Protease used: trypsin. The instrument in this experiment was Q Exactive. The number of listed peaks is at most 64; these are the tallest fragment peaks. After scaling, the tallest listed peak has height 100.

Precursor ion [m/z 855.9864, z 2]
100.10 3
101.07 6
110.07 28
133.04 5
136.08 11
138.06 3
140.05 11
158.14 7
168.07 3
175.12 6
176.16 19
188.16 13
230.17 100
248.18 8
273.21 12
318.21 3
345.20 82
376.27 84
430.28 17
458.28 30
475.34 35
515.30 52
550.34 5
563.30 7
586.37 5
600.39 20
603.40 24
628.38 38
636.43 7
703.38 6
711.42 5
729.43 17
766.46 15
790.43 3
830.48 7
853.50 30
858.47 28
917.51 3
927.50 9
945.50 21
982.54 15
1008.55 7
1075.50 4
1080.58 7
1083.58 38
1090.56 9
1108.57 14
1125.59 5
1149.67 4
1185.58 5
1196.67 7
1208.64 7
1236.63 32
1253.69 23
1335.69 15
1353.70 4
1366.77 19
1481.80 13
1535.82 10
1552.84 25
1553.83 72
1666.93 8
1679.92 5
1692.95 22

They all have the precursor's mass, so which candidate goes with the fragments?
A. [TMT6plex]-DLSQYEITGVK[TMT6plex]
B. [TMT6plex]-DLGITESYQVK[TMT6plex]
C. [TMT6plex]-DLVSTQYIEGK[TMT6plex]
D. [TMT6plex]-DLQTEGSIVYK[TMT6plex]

Option B: [TMT6plex]-DLGITESYQVK[TMT6plex]. Matching b and y ions: 8 for A, 20 for B, 6 for C and 6 for D.

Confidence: high
Interpreted peaks: 101.07 immonium Q, 136.08 immonium Y, 230.17 cleaved tag, 345.20 b1, 376.27 y1, 430.28 a2, 458.28 b2, 475.34 y2, 515.30 b3, 586.37 y3-NH3, 600.39 a4, 603.40 y3, 628.38 b4, 711.42 b5-H2O, 729.43 b5, 766.46 y4, 830.48 a6, 853.50 y5, 858.47 b6, 917.51 a7, 927.50 b7-H2O, 945.50 b7, 982.54 y6, 1080.58 a8, 1083.58 y7, 1090.56 b8-H2O, 1108.57 b8, 1196.67 y8, 1208.64 a9, 1236.63 b9, 1253.69 y9, 1335.69 b10, 1366.77 y10